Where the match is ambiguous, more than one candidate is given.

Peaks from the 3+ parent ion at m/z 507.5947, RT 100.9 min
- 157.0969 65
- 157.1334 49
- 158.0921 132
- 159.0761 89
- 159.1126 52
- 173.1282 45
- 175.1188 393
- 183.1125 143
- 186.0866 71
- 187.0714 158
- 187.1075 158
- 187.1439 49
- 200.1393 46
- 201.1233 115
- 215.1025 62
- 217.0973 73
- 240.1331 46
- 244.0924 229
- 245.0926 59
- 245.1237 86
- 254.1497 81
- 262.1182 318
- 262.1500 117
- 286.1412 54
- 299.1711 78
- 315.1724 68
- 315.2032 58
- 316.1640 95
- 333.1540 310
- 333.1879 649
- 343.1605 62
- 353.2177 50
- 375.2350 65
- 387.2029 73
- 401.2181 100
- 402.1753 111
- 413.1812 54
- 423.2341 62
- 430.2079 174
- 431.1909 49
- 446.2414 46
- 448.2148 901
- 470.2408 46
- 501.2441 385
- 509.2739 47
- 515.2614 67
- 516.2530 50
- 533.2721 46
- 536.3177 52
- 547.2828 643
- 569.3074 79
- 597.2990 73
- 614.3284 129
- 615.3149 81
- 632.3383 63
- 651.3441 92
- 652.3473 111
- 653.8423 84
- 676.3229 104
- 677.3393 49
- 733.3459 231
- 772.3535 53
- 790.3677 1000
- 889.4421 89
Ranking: {"FNALSVVGGEVDASR": 0.99}
Mass error: -0.5 ppm; Share of listed intensity explained: 78%; Bond coverage: 13 of 14; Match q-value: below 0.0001; From protein: OmpA domain protein (SPO3631, Q5LMD3); Location: 73-87; Organism: Ruegeria pomeroyi; Observed mass: 1519.762 Da
What each peak is:
790.3677,y8
448.2148,y4
333.1879,y3
547.2828,y5
175.1188,y1
262.1182,b2
333.1540,b3
733.3459,y7
244.0924,internal GGE
430.2079,y4-H2O
187.1075,internal SV
187.0714,internal GE
183.1125,internal LS-H2O
158.0921,y1-NH3
614.3284,b6-H2O
262.1500,y2
201.1233,internal LS
676.3229,y6
316.1640,y3-NH3
159.0761,internal AS
889.4421,y9
245.1237,y2-NH3
615.3149,b6-NH3
299.1711,internal NAL
186.0866,internal NA
515.2614,b5-H2O
157.0969,internal VG
632.3383,b6
215.1025,internal VD
343.1605,internal VGGE
245.0926,b2-NH3
286.1412,internal GEV
772.3535,y8-H2O
159.1126,internal SV-CO
431.1909,y4-NH3
533.2721,b5
446.2414,b4
173.1282,internal LS-CO

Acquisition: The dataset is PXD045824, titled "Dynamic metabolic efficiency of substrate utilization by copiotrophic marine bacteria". The study's record names Alteromonas macleodii and Ruegeria pomeroyi DSS-3. The sample: strain: DSS-3; material: cells; medium: acetate. Digest: trypsin. MS used: Orbitrap Fusion.